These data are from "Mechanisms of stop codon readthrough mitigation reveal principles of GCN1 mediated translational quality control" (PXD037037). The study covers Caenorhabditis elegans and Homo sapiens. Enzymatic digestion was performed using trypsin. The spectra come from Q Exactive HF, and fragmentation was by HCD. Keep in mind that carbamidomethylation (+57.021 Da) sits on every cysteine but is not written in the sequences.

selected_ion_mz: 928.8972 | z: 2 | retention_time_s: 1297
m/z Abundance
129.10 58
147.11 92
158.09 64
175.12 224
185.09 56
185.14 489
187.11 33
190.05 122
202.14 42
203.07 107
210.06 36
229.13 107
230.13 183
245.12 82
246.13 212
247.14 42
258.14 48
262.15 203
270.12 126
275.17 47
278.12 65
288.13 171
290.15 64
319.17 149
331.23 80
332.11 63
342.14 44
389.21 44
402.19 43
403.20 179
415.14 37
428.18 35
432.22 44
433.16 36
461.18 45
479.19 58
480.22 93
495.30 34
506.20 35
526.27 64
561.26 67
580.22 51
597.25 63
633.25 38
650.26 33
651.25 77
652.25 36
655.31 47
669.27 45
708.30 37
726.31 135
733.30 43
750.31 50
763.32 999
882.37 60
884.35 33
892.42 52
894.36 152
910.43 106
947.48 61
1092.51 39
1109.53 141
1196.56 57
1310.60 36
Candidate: [Acetyl]-M[Oxidation]ENNNSPTNAAEHNQK
Posterior probability: 90%
Formula: C72H113N25O31S
Mass error: +2.3 ppm
Matched intensity: 13%
Bonds covered: 9 of 15
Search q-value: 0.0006
Species: Caenorhabditis elegans
Measured neutral mass: 1855.780 Da
Stretches of unproven order: E2-N4, P7-A11
Fragment ions:
129.10 → y1-H2O
147.11 → y1
190.05 → b1
258.14 → y2-NH3
275.17 → y2
389.21 → y3
526.27 → y4
655.31 → y5
1092.51 → y10-NH3
1109.53 → y10
1196.56 → y11
1310.60 → y12